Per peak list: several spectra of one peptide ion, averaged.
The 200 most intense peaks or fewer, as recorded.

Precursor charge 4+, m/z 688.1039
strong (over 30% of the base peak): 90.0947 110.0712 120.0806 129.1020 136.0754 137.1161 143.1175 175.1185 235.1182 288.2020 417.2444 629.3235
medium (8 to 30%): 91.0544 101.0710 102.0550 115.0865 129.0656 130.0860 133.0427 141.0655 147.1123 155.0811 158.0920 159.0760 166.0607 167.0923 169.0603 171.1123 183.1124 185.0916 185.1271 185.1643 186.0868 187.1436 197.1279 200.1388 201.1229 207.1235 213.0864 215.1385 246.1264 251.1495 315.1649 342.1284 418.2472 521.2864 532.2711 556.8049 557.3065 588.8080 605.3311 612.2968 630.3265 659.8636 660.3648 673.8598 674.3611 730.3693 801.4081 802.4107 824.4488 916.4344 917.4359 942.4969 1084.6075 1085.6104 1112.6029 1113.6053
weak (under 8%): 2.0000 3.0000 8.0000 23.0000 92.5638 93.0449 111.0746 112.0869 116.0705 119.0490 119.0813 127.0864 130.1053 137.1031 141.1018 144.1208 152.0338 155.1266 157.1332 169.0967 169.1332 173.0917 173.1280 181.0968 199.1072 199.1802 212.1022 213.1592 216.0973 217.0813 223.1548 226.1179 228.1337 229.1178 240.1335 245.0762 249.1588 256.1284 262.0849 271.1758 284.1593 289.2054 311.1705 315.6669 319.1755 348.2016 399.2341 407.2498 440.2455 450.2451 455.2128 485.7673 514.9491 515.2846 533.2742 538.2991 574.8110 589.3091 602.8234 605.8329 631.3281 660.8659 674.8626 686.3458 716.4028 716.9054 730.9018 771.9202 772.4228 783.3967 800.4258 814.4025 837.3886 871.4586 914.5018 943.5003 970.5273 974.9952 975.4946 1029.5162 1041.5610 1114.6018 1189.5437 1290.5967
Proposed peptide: GIKDRTGLEAAPHLTC[Carbamidomethyl]IDATPDELR, very strong
Intensity explained: 59%; Stretches of unproven order: G1-I2, K3-E9
Peak identities: 102.0550 (imm E), 110.0712 (imm H), 111.0746 (imm H 13C), 112.0869 (imm R-17), 133.0427 (imm C(cam)), 141.0655 (int. TG-18), 141.1018 (b3-18(2+)), 143.1175 (a2), 144.1208 (a2 13C), 155.0811 (int. AT-18), 158.0920 (y1-17), 159.0760 (int. TG), 169.0967 (int. AP), 171.1123 (b2), 173.0917 (int. AT), 175.1185 (y1), 185.0916 (int. PD-28), 187.1436 (int. LT-28), 197.1279 (int. LT-18), 199.1072 (b4-17(2+)), 201.1229 (int. ID-28), 207.1235 (int. PH-28), 213.0864 (int. PD), 215.1385 (int. LT), 217.0813 (int. DE-28), 223.1548 (int. HL-28), 229.1178 (int. ID), 235.1182 (int. PH), 240.1335 (int. AAP), 245.0762 (int. DE), 251.1495 (int. HL), 262.0849 (int. TC[Carbamidomethyl]), 271.1758 (y2-17), 288.2020 (y2), 289.2054 (y2 13C), 315.1649 (y5(2+)), 315.6669 (y5(2+) 13C), 342.1284 (int. PDE), 348.2016 (int. PHL), 399.2341 (y3-18), 417.2444 (y3), 418.2472 (y3 13C), 455.2128 (int. PDEL), 485.7673 (b9(2+)), 521.2864 (b10(2+)), 532.2711 (y4), 533.2742 (y4 13C), 556.8049 (b11(2+)), 557.3065 (b11(2+) 13C), 605.3311 (b12(2+)), 605.8329 (b12(2+) 13C), 612.2968 (y5-17), 629.3235 (y5), 630.3265 (y5 13C), 631.3281 (y5 13C2), 673.8598 (b13(2+)), 674.3611 (b13(2+) 13C), 674.8626 (b13(2+) 13C2), 730.3693 (y6), 771.9202 (b15-18(2+)), 772.4228 (b15-18(2+) 13C), 783.3967 (y7-18), 801.4081 (y7), 802.4107 (y7 13C), 916.4344 (y8), 917.4359 (y8 13C), 970.5273 (b9), 974.9952 (b18(2+)), 975.4946 (b18(2+) 13C), 1029.5162 (y9), 1041.5610 (b10), 1084.6075 (a11), 1085.6104 (a11 13C), 1112.6029 (b11), 1113.6053 (b11 13C), 1114.6018 (b11 13C2), 1189.5437 (y10), 1290.5967 (y11)

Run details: The analysed material came from Escherichia coli. How were the ions fragmented? By HCD.